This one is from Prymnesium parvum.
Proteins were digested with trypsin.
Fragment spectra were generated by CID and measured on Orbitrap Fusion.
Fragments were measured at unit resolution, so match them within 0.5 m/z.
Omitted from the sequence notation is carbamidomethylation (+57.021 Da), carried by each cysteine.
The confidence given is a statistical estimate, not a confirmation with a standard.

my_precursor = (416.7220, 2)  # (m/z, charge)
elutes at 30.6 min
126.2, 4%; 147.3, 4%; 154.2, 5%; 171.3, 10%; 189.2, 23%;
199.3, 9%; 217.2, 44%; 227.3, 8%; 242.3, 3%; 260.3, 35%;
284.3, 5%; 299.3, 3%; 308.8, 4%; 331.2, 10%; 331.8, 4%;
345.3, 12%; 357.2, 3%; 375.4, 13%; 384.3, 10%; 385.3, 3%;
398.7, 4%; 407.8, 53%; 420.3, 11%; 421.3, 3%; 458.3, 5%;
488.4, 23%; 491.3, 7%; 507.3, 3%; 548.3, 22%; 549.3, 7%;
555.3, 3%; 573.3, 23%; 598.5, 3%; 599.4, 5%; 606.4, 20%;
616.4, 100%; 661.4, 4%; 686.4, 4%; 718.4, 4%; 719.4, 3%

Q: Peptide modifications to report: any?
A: No reportable modification.

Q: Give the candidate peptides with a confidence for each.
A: QSELDLK
P(correct): 99%
Other candidates: none in contention

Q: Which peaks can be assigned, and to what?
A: 147.3 (y1), 260.3 (y2), 375.4 (y3), 488.4 (y4), 345.3 (b3), 458.3 (b4), 573.3 (b5), 686.4 (b6), 242.3 (y2-H2O), 357.2 (y3-H2O), 599.4 (y5-H2O), 199.3 (b2-NH3), 555.3 (b5-H2O), 407.8 (parent-H2O++)